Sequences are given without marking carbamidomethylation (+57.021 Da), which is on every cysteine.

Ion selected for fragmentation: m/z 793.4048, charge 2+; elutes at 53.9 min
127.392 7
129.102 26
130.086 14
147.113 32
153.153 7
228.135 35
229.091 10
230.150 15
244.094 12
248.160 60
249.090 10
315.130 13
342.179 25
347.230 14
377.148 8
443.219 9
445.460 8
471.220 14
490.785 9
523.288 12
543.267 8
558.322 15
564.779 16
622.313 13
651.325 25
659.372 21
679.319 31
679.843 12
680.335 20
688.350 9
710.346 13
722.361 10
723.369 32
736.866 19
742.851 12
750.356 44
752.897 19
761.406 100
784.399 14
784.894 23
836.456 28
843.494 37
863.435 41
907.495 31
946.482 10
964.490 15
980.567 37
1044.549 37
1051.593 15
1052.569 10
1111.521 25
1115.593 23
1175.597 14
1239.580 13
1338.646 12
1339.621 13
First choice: LNNEAHAITM[Oxidation]QVTK (very high, 99%)
Modifications: oxidation on M10
Mass error: +1.3 ppm
Intensity explained: 80%
Neutral mass: 1584.795 Da
Peptide ends: one end was not made by the enzyme
Stretches of unproven order: none
Annotated peaks:
127.392 7 ?
129.102 26 y1-H2O
130.086 14 y1-NH3
147.113 32 y1
153.153 7 ?
228.135 35 b2
229.091 10 ?
230.150 15 y2-H2O
244.094 12 internal-NE
248.160 60 y2
249.090 10 internal-TM[Oxidation]
315.130 13 internal-NEA
342.179 25 b3
347.230 14 y3
377.148 8 internal-TM[Oxidation]Q
443.219 9 ?
445.460 8 ?
471.220 14 b4
490.785 9 ?
523.288 12 ?
543.267 8 ?
558.322 15 y5-CH4SO
564.779 16 ?
622.313 13 y5
651.325 25 a6
659.372 21 y6-CH4SO
679.319 31 b6
679.843 12 y12^2+
680.335 20 ?
688.350 9 ?
710.346 13 ?
722.361 10 a7
723.369 32 y6
736.866 19 y13^2+
742.851 12 ?
750.356 44 b7
752.897 19 ?
761.406 100 precursor-CH4SO^2+
784.399 14 precursor-H2O^2+
784.894 23 precursor-NH3^2+
836.456 28 y7
843.494 37 y8-CH4SO
863.435 41 b8
907.495 31 y8
946.482 10 b9-H2O
964.490 15 b9
980.567 37 ?
1044.549 37 y9
1051.593 15 y10-CH4SO
1052.569 10 ?
1111.521 25 b10
1115.593 23 y10
1175.597 14 ?
1239.580 13 b11
1338.646 12 b12
1339.621 13 ?

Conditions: Origin (species): Homo sapiens. Recorded for this sample: strain: A549; material: cell lysate pull-down eluate. The protein sample was treated with trypsin for digestion. Mass spectrometer: Q Exactive. Fragmentation method: HCD.